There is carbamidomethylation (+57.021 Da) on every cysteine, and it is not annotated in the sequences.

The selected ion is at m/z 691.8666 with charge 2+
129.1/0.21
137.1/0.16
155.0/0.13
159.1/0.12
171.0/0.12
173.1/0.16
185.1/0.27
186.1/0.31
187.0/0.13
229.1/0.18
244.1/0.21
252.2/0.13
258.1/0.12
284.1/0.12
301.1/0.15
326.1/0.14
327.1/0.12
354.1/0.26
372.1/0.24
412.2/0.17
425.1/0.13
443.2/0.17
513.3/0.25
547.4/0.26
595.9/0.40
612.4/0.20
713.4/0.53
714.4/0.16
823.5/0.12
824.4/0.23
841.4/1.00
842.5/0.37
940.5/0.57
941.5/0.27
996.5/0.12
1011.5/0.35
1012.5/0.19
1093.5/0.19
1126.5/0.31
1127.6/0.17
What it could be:
1. AGGADAVQTVTGGLR[+10.0083] (high)
Theoretical neutral mass: 1381.7189 Da
Precursor mass error: -0.2 ppm
Explained intensity: 71%
Backbone bonds with an ion: 11 of 14
Protein: EH domain-containing protein 4 (EHD4, Q9H223)
Species: Homo sapiens
Order taken from the database: A1-G2, G12-L14
Fragment ions:
ion	m/z
y1	185.1
y4	412.2
y5	513.3
y6	612.4
y7	713.4
y8	841.4
y9	940.5
y10	1011.5
y11	1126.5
b2	129.1
b3	186.1
b5	372.1
b6	443.2
y8-18	823.5
y8-17	824.4
b5-18	354.1
b6-18	425.1
a4	229.1
y7 M+1	714.4
y8 M+1	842.5
y9 M+1	941.5
y10 M+1	1012.5
y11 M+1	1127.6

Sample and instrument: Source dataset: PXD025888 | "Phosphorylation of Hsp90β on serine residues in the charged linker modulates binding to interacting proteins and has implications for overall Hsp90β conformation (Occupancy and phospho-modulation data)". The sample originates from Homo sapiens. Spectra were acquired on Orbitrap Fusion. Expect fragment mass errors of up to 0.5 m/z.